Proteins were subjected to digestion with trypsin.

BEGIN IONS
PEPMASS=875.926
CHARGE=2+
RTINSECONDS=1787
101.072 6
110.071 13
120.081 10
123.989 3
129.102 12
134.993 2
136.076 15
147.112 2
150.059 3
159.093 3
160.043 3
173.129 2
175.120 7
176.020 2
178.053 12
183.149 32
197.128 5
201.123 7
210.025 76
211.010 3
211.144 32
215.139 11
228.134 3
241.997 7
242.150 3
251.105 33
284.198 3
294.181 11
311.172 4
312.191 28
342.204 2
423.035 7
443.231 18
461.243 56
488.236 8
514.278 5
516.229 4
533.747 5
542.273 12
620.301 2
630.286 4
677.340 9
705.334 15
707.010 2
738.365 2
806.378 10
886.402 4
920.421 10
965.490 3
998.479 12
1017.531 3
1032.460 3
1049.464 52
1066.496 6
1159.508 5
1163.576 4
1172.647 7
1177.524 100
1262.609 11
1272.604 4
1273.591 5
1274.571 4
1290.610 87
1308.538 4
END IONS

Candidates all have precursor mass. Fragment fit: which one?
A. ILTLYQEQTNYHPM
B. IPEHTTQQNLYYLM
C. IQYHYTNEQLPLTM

C.

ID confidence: 0.99
Ion assignments: 150.059 [y1+], 251.105 [y2+], 461.243 [y4+], 242.150 [b2+], 542.273 [b4+], 705.334 [b5+], 806.378 [b6+], 920.421 [b7+], 1049.464 [b8+], 1177.524 [b9+], 1290.610 [b10+], 443.231 [y4-H2O+], 516.229 [b8-H2O++], 1159.508 [b9-H2O+], 1272.604 [b10-H2O+], 1273.591 [b10-NH3+], 514.278 [a4+], 677.340 [a5+], 1262.609 [a10+], 183.149 [LP-CO internal], 197.128 [LT-H2O internal], 211.144 [LP internal], 215.139 [LT internal], 294.181 [PLT-H2O internal], 312.191 [PLT internal], 101.072 [Q immonium], 110.071 [H immonium], 136.076 [Y immonium]